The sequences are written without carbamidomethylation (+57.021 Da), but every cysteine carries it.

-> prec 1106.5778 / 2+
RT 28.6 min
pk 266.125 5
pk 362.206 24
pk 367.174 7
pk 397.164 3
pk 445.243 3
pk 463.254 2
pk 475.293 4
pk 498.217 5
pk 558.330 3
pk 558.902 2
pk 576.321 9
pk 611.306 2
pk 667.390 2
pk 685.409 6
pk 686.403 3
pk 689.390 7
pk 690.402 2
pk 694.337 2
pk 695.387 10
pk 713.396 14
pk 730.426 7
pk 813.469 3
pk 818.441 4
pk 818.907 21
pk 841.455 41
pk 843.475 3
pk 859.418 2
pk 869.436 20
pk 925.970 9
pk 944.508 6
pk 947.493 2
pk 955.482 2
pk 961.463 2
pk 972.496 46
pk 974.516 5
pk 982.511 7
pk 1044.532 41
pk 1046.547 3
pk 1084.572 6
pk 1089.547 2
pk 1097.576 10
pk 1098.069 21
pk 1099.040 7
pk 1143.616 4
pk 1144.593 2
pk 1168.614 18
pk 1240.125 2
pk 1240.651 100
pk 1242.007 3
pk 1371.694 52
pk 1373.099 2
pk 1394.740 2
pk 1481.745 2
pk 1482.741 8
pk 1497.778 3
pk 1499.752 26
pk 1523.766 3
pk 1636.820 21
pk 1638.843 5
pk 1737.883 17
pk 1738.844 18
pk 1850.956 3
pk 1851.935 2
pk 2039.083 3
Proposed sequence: TFLITHQMPVPEELGSGTVR - near certain
Mods: none | Elemental formula: C98H158N26O30S | Precursor mass error: +2.4 ppm | Share of listed intensity explained: 84% | Bonds covered: 13 of 19 | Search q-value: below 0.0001 | Source protein: DNA-binding response regulator (MXAN_1093, Q1DDC0) | Residues: 58-77 | Organism: Myxococcus xanthus | Neutral mass: 2211.141 Da | Order taken from the database: T1-F2, G15-R20
Fragment annotation:
- y12, 1240.651
- y13, 1371.694
- b8, 972.496
- b7, 841.455
- y10, 1044.532
- y14, 1499.752
- b3, 362.206
- y15²⁺, 818.907
- b14, 1636.820
- p-NH3²⁺, 1098.069
- y16²⁺, 869.436
- b10, 1168.614
- y16, 1737.883
- b6, 713.396
- p-H2O²⁺, 1097.576
- b6-H2O, 695.387
- y17²⁺, 925.970
- y6, 576.321
- y14-NH3, 1482.741
- y18²⁺, 982.511
- y7, 689.390
- THQ internal, 367.174
- a8, 944.508
- HQ internal, 266.125
- b4, 475.293
- y8, 818.441
- y11, 1143.616
- b5-H2O, 558.330
- y17, 1850.956
- b13, 1523.766
- HQM internal, 397.164
- b12, 1394.740
- b8-NH3, 955.482
- y14-H2O, 1481.745
- y9, 947.493
- b18-NH3²⁺, 961.463

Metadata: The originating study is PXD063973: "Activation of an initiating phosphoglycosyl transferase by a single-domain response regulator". The origin of the sample is Myxococcus xanthus DK 1622. Experimental condition: strain: DK1622 background; material: cells. The protease used was trypsin. Spectra from Orbitrap Exploris 480, fragmentation method HCD.